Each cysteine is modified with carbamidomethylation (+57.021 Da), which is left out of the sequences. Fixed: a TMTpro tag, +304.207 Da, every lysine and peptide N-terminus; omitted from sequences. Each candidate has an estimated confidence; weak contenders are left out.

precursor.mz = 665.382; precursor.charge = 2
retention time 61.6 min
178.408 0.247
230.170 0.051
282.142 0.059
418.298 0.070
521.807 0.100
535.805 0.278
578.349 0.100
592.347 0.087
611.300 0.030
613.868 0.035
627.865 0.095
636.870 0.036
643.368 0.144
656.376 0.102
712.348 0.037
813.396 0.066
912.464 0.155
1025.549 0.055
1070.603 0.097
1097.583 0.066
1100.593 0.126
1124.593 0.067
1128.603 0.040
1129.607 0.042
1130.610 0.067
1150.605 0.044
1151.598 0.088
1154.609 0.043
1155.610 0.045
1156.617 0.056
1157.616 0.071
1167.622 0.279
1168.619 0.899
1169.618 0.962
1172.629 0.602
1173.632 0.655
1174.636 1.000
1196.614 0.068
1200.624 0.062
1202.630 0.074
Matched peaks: 912.46 = y9, 656.38 = p-H2O²⁺, 1070.60 = b7, 418.30 = b1, 813.40 = y8, 712.35 = y7, 611.30 = y6
Interpretation: LVTTVTEIAG + a sodium ion in place of a proton (+21.982 Da) (site open)
Match probability: 40%
Runners-up: none in contention

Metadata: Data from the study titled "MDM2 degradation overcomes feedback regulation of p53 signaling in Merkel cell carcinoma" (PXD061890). Sample from Homo sapiens. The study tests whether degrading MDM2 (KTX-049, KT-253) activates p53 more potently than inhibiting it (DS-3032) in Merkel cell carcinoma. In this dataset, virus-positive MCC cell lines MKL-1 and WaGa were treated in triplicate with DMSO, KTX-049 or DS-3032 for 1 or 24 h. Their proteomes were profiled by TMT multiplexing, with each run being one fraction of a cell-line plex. The protein sample was treated with trypsin for digestion. These are HCD spectra acquired on Orbitrap Fusion Lumos.